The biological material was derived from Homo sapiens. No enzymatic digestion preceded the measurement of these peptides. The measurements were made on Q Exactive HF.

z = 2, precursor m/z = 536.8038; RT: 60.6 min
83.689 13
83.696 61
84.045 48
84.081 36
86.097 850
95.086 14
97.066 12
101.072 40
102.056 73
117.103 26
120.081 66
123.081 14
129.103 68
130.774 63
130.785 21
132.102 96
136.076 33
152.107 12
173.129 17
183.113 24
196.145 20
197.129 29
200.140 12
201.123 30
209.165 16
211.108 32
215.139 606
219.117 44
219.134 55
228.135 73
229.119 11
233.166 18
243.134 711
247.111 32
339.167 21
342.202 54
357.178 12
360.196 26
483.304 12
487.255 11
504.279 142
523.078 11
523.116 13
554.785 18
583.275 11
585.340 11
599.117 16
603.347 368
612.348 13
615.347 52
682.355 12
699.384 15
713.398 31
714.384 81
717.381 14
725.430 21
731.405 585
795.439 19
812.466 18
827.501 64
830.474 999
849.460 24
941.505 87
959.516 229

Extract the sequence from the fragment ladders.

The precursor has m/z 536.8038 and charge 2+, which gives a neutral mass of 1071.593 Da.

y-ion ladder, read starting at the C-terminus, from H2O plus a proton (19.018):
y1 132.102: +113.084 = L/I
y2 219.134: +87.032 = S
y4 504.279: +285.145 = a gap that fits E + R, or V + W (order open)
y5 603.347: +99.068 = V
y6 731.405: +128.058 = Q
y7 830.474: +99.069 = V
y8 959.516: +129.042 = E
Difference between MH+ and the last y ion: 113.08 = L/I

Take a proton (1.007) as the start and read the b series from the N-terminus:
b2 243.134: +242.127 = a gap that fits E + L/I, or K + N (order open)
b3 342.202: +99.068 = V
b(n) 725.430: +383.228 = a gap, left open
b(n) 941.505: +216.075 = a gap that fits C + L/I, or D + T, or E + S (order open)
Difference between MH+ less water and the last b ion: 113.08 = L/I

Given the precursor mass, the b ion at 725.430 and the y ion at 504.279 break bonds that are 156.10 apart: R
Given the precursor mass, the b ion at 725.430 and the y ion at 219.134 break bonds that are 129.04 apart: E

The match is LEVQVRESL (calculated mass 1071.592 Da). The steps do not tell L from I, so the letters chosen there are not shown by the ladders.

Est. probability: 99%
Fragment annotation: y(1) at 132.102, y(2) at 219.134, y(4) at 504.279, y(5) at 603.347, y(6) at 731.405, y(7) at 830.474, y(8) at 959.516, b(2) at 243.134, b(3) at 342.202, b(6) at 725.430, b(8) at 941.505, y(2)-H2O at 201.123, y(4)-NH3 at 487.255, y(5)-H2O at 585.340, y(6)-H2O at 713.398, y(6)-NH3 at 714.384, y(7)-H2O at 812.466, a(2) at 215.139, internal VQ-CO at 200.140, internal EV-H2O at 211.108, internal VQ at 228.135, internal EV at 229.119, internal EVQ-H2O at 339.167, internal EVQ at 357.178, internal VQVR at 483.304, imm E-H2O at 84.045, imm L/I at 86.097, imm Q at 101.072, imm E at 102.056